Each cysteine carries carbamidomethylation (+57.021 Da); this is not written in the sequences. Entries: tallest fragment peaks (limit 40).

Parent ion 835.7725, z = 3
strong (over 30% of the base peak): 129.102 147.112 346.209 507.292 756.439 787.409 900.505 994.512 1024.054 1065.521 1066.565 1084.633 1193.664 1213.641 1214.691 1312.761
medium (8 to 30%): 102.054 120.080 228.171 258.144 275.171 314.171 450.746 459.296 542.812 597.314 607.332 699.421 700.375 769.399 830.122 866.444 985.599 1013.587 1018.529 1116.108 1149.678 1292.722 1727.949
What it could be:
  RSLDLDSIIAEVKAQYEDIAQK (secure, 99%)
PTMs: none | Molecular formula: C109H181N29O38 | Mass error: -6.6 ppm | Bond coverage: 14 of 21 | Species: Homo sapiens | Neutral mass: 2504.296 Da
Fragment assignments: y1 147.112, y2 275.171, y3 346.209, y4 459.296, y7 866.444, y9 1065.521, y10²⁺ 597.314, b6 700.375, b7 787.409, b8²⁺ 450.746, b9 1013.587, b9²⁺ 507.292, b10²⁺ 542.812, b11 1213.641, b11²⁺ 607.332, b14²⁺ 756.439, b20²⁺ 1116.108, y1-H2O 129.102, y2-NH3 258.144, y19-NH3²⁺ 1066.565, b7-H2O 769.399, p-NH3³⁺ 830.122, internal-VK 228.171, internal-IAE 314.171, immonium E 102.054

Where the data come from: Organism(s): Homo sapiens. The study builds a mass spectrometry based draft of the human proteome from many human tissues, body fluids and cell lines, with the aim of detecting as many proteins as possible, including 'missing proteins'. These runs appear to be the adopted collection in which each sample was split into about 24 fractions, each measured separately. The method of fragmentation was HCD.